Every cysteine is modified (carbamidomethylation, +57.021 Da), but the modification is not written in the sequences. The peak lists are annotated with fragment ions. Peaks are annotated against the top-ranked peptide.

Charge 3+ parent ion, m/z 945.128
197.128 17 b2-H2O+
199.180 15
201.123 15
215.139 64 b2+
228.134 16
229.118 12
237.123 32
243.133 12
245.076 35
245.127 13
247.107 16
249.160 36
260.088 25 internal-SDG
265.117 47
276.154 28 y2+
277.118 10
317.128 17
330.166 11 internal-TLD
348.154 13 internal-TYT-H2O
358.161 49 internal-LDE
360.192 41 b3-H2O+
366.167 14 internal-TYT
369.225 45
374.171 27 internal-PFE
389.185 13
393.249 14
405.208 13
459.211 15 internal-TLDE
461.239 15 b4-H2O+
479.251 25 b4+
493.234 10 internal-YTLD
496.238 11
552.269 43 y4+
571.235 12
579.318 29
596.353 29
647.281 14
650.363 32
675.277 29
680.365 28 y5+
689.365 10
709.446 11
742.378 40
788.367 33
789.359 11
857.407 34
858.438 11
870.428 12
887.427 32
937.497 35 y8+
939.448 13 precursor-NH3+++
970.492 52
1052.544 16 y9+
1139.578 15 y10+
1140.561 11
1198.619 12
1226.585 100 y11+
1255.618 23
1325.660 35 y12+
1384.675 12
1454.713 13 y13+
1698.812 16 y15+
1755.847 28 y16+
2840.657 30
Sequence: LTYTLDEIEGPFEVSSDGTVKFEEK - very high
Mods: none | Chemical formula: C127H193N27O46 | Calculated monoisotopic mass: 2832.3593 Da | Matched intensity: 45%

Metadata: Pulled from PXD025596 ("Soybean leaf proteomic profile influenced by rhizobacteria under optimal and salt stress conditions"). Species: Glycine max. Sample conditions: material: leaf; setting: growth chamber, vermiculite; time: 28 days after planting. Cleaved with trypsin. Mass spectrometer used: Q Exactive HF.